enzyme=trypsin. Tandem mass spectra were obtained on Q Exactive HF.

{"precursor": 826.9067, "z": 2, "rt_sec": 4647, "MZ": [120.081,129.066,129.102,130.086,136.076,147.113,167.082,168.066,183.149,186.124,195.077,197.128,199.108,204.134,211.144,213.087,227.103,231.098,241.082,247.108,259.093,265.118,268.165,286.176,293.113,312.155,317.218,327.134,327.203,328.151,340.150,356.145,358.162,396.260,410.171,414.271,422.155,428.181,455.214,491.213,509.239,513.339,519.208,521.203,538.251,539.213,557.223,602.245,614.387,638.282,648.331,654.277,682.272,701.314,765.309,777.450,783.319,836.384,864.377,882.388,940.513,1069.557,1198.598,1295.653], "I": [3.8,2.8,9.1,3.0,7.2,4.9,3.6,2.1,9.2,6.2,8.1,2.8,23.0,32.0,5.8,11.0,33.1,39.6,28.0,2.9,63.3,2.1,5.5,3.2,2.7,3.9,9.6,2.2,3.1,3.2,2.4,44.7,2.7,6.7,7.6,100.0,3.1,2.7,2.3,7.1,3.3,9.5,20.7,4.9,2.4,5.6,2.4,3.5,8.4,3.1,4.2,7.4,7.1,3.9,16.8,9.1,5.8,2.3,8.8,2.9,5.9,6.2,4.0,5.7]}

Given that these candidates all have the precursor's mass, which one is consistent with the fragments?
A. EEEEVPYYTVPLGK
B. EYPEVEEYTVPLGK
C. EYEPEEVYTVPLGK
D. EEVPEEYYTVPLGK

The peptide is EEVPEEYYTVPLGK (D). Matching the b and y ions to the spectrum gives 9 for A, 9 for B, 10 for C and 15 for D.

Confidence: confident
Fragment ions:
y1 +K: 147.11
y2 +G: 204.13
y3 +L: 317.22
y4 +P: 414.27
y5 +V: 513.34
y6 +T: 614.39
y7 +Y: 777.45
y8 +Y: 940.51
y9 +E: 1069.56
y10 +E: 1198.60
y11 +P: 1295.65
y11^2: 648.33
b2 +EE: 259.09
b3 +V: 358.16
b4 +P: 455.21
y1-H2O: 129.10
y1-NH3: 130.09
y2-H2O: 186.12
y4-H2O: 396.26
b2-H2O: 241.08
b3-H2O: 340.15
a2: 231.10
int(PL-CO): 183.15
int(VP): 197.13
int(PE-CO): 199.11
int(PL): 211.14
int(PE): 227.10
int(YT-H2O): 247.11
int(YT): 265.12
int(PLG): 268.17
int(EY): 293.11
int(YY): 327.13
int(PEE): 356.15
int(YYT-H2O): 410.17
int(EEY): 422.16
int(YYT): 428.18
int(PEEY): 519.21
int(EYYT): 557.22
int(PEEYY): 682.27
int(PEEYYT): 783.32
immonium Y: 136.08